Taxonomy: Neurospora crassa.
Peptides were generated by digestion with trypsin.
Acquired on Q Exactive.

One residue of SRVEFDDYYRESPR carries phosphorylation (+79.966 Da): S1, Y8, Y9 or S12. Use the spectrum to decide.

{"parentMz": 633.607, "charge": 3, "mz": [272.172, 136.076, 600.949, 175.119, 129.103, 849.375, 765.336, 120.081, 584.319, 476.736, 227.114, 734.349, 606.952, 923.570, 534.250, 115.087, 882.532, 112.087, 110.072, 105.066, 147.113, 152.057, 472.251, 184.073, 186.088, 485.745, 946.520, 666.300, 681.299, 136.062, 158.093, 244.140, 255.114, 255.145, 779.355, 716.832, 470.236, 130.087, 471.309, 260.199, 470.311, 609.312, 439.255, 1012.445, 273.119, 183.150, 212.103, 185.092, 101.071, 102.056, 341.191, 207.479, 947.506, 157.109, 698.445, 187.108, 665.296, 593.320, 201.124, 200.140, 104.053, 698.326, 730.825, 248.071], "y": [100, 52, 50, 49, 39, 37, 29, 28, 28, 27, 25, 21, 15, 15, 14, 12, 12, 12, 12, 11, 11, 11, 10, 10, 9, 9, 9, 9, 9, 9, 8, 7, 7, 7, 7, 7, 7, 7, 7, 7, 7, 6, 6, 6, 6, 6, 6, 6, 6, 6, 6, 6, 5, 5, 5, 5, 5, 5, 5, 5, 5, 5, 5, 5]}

The modification must be on S12, not on Y9, to fit b10++ at 666.300 and b11++ at 730.825. A fit to b10++ at 666.300, b11++ at 730.825 and b8 at 1012.445 is obtained with S12 and not with Y8. ion(s): b4 at 472.251, b6 at 734.349 and b7 at 849.375 | fits: S12 | does not fit: S1. Position of the modification: S12. Written out: SRVEFDDYYRES(+79.97)PR.

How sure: firm, 99%
Matched peaks: 272.172 is y2, 136.076 is immonium Y, 600.949 is parent-H3PO4+++, 175.119 is y1, 849.375 is b7, 765.336 is b12-H3PO4++, 120.081 is immonium F, 476.736 is y7-H3PO4++, 227.114 is b2-NH3, 734.349 is b6, 534.250 is y8-H3PO4++, 112.087 is immonium R-NH3, 472.251 is b4, 666.300 is b10++, 158.093 is y1-NH3, 244.140 is b2, 255.145 is y2-NH3, 779.355 is y12-H3PO4++, 470.236 is y4-H3PO4, 1012.445 is b8, 102.056 is immonium E, 341.191 is y3-H3PO4, 157.109 is y1-H2O, 665.296 is y10-H3PO4++, 730.825 is b11++